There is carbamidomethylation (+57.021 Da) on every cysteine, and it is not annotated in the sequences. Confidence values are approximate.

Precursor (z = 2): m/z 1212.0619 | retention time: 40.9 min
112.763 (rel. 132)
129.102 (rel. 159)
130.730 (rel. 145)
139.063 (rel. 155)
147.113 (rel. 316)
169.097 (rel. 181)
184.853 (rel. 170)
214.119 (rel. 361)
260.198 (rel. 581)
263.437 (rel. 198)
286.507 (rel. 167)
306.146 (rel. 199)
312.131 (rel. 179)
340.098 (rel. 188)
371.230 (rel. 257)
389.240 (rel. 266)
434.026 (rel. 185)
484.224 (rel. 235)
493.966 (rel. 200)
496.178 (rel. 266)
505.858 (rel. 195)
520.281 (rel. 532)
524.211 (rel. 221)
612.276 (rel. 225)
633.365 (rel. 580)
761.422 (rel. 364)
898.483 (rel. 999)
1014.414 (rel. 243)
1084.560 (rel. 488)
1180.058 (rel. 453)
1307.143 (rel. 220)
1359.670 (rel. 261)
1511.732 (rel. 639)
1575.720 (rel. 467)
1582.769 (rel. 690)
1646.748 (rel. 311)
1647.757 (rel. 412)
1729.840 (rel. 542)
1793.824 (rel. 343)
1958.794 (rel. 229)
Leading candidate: VNSGGGSAFASEQM[+15.9949]WHQIMELK
Estimated probability: 0.99
Also possible: n/a
Modified residues: oxidation on M14
Theoretical neutral mass: 2422.1046 Da
Precursor error: +1.9 ppm
Matched intensity: 65%
Cleavages seen: 11 of 21
Precursor neutral mass: 2422.109 Da
Fragment assignments: 129.102 (y(1)-H2O), 147.113 (y(1)), 214.119 (b(2)), 260.198 (y(2)), 306.146 (internal SAF), 371.230 (y(3)-H2O), 389.240 (y(3)), 520.281 (y(4)), 612.276 (b(8)-H2O), 633.365 (y(5)), 761.422 (y(6)), 898.483 (y(7)), 1084.560 (y(8)), 1180.058 (precursor-CH4SO²⁺), 1511.732 (y(12)-CH4SO), 1575.720 (y(12)), 1582.769 (y(13)-CH4SO), 1729.840 (y(14)-CH4SO), 1793.824 (y(14))

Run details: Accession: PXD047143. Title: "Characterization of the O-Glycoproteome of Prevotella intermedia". The specimen is from Prevotella intermedia ATCC 25611 = DSM 20706. Recorded for this sample: strain: ATCC 25611. Protease: trypsin. Acquisition instrument: Orbitrap Fusion Lumos.